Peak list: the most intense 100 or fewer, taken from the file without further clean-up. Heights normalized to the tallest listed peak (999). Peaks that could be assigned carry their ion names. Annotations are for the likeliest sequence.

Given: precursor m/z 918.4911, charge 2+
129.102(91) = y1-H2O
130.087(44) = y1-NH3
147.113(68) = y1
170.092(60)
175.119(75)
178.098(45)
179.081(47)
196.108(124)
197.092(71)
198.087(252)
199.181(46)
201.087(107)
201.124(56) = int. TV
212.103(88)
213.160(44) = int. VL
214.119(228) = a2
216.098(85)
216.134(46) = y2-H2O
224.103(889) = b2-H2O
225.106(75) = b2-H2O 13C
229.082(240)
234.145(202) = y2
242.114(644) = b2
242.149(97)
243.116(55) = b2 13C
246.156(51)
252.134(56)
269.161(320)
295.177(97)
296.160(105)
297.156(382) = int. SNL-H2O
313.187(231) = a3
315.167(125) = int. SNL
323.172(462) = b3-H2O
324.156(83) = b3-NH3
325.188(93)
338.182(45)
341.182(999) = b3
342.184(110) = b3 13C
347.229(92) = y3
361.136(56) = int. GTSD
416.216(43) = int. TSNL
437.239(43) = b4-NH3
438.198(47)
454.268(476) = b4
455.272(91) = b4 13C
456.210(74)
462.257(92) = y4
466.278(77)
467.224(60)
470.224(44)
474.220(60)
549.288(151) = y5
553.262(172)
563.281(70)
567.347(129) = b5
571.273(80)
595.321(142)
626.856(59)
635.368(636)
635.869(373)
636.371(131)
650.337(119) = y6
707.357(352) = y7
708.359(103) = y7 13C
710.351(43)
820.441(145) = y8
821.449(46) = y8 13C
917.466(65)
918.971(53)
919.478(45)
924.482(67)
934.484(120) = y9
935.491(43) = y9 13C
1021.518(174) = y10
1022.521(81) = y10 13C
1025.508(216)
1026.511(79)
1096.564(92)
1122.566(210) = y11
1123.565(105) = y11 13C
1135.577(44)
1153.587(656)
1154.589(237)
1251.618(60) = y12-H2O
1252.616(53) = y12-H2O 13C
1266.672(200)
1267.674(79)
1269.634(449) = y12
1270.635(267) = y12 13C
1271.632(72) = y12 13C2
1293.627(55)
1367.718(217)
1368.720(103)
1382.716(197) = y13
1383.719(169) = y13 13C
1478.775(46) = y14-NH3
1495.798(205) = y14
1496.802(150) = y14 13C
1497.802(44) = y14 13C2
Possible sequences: {"[+26.0157]-NTVLIFTSNLGTSDISK": 0.90}
Mods: an acetaldehyde adduct on the N-terminus
Source protein: ATP-dependent Clp protease ATP-binding subunit ClpC1 (clpC1, A0R574)
Organism: Mycolicibacterium smegmatis
Stretches of unproven order: N1-T2

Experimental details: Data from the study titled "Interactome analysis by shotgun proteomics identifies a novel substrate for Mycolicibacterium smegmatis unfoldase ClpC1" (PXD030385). organism=Mycolicibacterium smegmatis MC2 155. Experimental condition: strain: MC2155; treatment: anti-FLAG co-immunoprecipitation. The protein sample was treated with trypsin for digestion. Data were collected on Q Exactive.